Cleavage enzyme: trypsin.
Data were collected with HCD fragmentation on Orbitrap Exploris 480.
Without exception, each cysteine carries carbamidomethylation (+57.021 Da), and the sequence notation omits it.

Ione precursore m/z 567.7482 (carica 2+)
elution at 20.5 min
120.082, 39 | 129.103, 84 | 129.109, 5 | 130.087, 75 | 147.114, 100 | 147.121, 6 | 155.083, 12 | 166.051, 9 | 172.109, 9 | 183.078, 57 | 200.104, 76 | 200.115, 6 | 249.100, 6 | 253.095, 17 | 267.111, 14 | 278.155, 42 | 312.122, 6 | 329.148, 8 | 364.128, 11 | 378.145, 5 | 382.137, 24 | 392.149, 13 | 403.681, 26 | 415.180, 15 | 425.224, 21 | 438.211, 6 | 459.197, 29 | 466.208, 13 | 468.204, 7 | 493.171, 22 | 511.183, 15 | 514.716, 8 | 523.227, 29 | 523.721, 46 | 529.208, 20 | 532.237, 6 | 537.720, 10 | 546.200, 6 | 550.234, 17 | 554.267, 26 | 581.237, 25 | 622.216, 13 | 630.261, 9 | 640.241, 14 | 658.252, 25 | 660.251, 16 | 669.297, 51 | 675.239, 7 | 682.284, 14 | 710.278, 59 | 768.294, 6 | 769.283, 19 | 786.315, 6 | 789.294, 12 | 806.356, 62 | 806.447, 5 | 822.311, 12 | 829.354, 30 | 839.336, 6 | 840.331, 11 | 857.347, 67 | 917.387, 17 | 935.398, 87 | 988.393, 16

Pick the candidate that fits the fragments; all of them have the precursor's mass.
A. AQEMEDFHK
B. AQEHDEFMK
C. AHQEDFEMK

B = AQEHDEFMK. The b and y ions that match come to 9 for A, 17 for B and 9 for C.

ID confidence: 0.99
Peak annotations:
* 120.082 = imm F
* 129.103 = y1-18
* 130.087 = y1-17
* 147.114 = y1
* 172.109 = a2
* 183.078 = b2-17
* 200.104 = b2
* 249.100 = EH-18 internal
* 253.095 = HD internal
* 267.111 = EH internal
* 278.155 = y2
* 312.122 = b3-17
* 329.148 = b3
* 364.128 = EHD-18 internal
* 382.137 = EHD internal
* 392.149 = DEF internal
* 403.681 = y6^2
* 425.224 = y3
* 438.211 = a4
* 459.197 = y7-18^2
* 466.208 = b4
* 468.204 = y7^2
* 511.183 = EHDE internal
* 523.227 = y8-18^2
* 523.721 = y8-17^2
* 529.208 = HDEF internal
* 532.237 = y8^2
* 554.267 = y4
* 581.237 = b5
* 669.297 = y5
* 682.284 = a6
* 710.278 = b6
* 806.356 = y6
* 829.354 = a7
* 839.336 = b7-18
* 857.347 = b7
* 917.387 = y7-18
* 935.398 = y7
* 988.393 = b8